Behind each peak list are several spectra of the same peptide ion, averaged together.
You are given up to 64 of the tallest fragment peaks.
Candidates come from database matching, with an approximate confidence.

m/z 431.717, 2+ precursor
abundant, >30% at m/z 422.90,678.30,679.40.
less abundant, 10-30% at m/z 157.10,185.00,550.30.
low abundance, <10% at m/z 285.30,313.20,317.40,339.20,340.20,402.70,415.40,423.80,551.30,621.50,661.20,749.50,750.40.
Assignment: LAGASDSNK (99%)
Molecular formula: C34H59N11O15 | Calculated monoisotopic mass: 861.4192 Da | Intensity explained: 89% | Backbone bonds with an ion: 4 of 8
Peaks accounted for: 157.10 (a_2), 185.00 (b_2), 285.30 (a_4), 313.20 (b_4), 422.90 (precursor-H2O^2), 550.30 (y_5), 621.50 (y_6), 661.20 (y_7-NH3), 678.30 (y_7), 679.40 (y_7 13C), 749.50 (y_8), 750.40 (y_8 13C)

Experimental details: The sample comes from Escherichia coli. Fragmented by CID. Fragment tolerance: 0.5 m/z.